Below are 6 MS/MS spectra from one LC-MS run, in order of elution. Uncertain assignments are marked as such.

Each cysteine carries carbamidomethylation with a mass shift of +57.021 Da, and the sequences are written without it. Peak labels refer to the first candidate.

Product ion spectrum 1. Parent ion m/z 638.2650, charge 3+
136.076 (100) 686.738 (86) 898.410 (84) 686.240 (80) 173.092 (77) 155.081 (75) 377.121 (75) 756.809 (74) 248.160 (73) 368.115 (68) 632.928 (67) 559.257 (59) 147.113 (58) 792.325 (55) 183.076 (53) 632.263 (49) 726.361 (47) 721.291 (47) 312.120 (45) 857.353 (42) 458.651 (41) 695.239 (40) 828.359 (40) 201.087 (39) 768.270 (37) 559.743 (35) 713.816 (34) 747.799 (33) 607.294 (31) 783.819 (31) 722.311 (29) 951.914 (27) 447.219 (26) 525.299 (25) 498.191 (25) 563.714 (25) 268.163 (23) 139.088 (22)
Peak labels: {"immonium Y": 136.076, "y1": 147.113, "a2": 173.092, "b2-18": 183.076, "b2": 201.087, "y2": 248.160, "b3-18": 312.120, "p-18^3+": 632.263, "y13^2+": 721.291, "y6": 726.361, "y14-18^2+": 747.799, "y14^2+": 756.809, "y15-17^2+": 783.819, "y15^2+": 792.325, "y8": 898.410}
ID: EAEAAGADYVGDSDYITK with a calcium ion in place of two protons (+37.947 Da); the site is not settled
Confidence: 40%

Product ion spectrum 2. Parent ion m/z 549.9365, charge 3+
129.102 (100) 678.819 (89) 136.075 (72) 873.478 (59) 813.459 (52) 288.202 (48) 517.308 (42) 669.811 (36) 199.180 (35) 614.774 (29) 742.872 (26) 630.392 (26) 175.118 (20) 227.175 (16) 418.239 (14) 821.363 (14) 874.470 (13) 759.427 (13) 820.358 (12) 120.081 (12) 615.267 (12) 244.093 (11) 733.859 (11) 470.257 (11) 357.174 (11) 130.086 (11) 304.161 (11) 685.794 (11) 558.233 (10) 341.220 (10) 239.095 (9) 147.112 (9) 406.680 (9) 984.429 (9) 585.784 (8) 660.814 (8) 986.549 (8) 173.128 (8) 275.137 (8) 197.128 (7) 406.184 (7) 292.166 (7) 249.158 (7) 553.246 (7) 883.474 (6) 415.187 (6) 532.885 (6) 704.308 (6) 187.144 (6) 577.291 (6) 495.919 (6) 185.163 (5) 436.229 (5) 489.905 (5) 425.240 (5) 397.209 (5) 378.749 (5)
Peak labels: {"immonium F": 120.081, "y1-18": 129.102, "y1-17": 130.086, "immonium Y": 136.075, "y1": 147.112, "y5-18^2+": 249.158, "b2-17": 275.137, "b2": 292.166, "y7-18^2+": 406.184, "y7-17^2+": 406.680, "y7^2+": 415.187, "b9-18^2+": 558.233, "b5": 577.291, "y10^2+": 585.784, "y12-18^2+": 669.811, "y12^2+": 678.819, "b12-18^2+": 685.794, "y13-18^2+": 733.859, "y13^2+": 742.872}
ID: YKGEVIEEFPASLK plus a calcium ion in place of two protons (+37.947 Da), site not determined
Confidence: 35%

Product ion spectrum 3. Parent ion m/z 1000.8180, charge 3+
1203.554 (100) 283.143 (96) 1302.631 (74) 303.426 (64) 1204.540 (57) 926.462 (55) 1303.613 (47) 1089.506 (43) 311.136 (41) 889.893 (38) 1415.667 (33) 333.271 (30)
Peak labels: {"a2": 283.143, "b2": 311.136, "y8": 926.462, "y9": 1089.506, "y10": 1203.554, "y11": 1302.631}
ID: FYETDAAKEEKEAALVNYNNTYSLSK selected as M+2
Confidence: 60%

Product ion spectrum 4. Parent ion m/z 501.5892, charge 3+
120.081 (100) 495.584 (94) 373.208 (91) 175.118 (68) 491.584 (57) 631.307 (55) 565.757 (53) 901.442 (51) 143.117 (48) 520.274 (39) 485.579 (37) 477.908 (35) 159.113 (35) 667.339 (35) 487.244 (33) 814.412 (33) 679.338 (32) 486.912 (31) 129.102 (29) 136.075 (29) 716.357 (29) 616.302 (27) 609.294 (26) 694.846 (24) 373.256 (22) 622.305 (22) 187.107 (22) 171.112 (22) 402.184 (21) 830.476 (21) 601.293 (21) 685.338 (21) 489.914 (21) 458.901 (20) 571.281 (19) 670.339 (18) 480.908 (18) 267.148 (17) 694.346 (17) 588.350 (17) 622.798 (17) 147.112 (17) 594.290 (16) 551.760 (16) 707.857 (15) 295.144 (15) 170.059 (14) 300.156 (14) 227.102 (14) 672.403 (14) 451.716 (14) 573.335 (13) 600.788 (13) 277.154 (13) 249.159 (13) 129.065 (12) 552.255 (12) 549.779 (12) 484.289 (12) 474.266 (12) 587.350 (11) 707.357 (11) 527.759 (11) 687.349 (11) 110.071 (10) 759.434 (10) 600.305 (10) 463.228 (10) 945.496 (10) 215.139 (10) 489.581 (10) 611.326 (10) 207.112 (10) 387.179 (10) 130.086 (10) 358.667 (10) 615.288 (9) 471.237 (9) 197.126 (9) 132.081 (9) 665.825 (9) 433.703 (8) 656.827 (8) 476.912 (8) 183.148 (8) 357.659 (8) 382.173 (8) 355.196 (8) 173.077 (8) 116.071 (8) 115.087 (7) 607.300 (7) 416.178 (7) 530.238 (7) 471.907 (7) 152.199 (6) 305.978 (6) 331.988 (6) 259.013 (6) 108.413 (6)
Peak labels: no ion series assigned
ID: unknown

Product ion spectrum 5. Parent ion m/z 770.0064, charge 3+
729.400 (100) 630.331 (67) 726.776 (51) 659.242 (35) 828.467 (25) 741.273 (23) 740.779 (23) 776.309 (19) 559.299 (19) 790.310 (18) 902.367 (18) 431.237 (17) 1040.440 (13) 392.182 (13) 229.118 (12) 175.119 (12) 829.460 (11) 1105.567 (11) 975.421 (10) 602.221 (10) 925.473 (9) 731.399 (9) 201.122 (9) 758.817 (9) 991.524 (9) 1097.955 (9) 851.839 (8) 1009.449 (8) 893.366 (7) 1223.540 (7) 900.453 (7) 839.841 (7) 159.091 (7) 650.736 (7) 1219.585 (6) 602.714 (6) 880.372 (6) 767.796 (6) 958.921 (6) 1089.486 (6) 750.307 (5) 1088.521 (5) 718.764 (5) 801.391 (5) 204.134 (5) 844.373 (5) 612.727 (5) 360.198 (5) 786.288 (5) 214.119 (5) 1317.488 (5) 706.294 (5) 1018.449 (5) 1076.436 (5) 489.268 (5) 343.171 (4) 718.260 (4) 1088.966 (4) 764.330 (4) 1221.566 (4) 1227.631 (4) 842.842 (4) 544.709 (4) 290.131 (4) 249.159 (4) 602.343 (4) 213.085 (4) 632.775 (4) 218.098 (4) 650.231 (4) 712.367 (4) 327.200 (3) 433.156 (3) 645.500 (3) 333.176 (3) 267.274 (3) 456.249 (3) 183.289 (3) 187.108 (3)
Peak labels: {"y1": 175.119, "a2": 201.122, "b2": 229.118, "y3-17": 343.171, "y3": 360.198, "b3": 392.182, "y4": 431.237, "y5": 559.299, "y6": 630.331, "y7-17": 712.367, "y7": 729.400, "y13-17^2+": 750.307, "y13^2+": 758.817, "p-17^3+": 764.330, "y8": 828.467, "y15-18^2+": 842.842, "y15^2+": 851.839, "y16-18^2+": 893.366, "y16^2+": 902.367, "y17^2+": 958.921, "y9": 991.524, "y18^2+": 1040.440, "y19-18^2+": 1088.966, "y19^2+": 1097.955, "y10": 1105.567, "b11": 1317.488}
ID: IDYLTADEEDNYVVAQANAR with a calcium ion in place of two protons (+37.947 Da); the site is not settled
Confidence: 90%

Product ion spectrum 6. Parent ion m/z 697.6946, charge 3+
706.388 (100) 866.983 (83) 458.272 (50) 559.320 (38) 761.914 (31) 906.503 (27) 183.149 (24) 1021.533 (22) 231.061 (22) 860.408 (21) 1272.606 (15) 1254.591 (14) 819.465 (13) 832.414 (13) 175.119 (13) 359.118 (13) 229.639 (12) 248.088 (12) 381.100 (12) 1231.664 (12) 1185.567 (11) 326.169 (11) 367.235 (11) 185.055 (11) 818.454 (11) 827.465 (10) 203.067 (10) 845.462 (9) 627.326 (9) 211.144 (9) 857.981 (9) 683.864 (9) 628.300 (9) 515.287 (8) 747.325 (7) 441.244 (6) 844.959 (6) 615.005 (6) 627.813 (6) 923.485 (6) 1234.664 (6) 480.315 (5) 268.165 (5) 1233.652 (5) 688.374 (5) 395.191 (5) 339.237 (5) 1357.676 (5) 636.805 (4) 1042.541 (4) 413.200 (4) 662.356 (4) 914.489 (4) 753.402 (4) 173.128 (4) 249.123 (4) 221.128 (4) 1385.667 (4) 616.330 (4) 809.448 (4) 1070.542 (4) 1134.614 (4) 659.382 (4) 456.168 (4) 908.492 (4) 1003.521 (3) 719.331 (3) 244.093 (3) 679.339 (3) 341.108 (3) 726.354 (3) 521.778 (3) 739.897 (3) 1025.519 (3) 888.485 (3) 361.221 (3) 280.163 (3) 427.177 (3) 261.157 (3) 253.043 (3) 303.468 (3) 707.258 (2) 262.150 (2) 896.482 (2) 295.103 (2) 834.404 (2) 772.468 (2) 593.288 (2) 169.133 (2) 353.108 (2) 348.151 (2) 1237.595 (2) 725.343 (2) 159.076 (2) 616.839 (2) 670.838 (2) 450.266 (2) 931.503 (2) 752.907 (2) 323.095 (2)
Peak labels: no ion series assigned
ID: unknown

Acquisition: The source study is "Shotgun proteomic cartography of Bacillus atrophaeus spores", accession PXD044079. Sampled organism(s): Bacillus atrophaeus ATCC 9372. Shotgun proteomics was used to catalogue the proteome of Bacillus atrophaeus spores, a biological indicator used to test decontamination procedures. Four spore protein samples were analysed. Recorded for this sample: strain: ATCC 9372; material: spores; extract: SDS-PAGE single band, trypsin digest. Protease for the digest: trypsin. Instrument for these spectra: Q Exactive HF.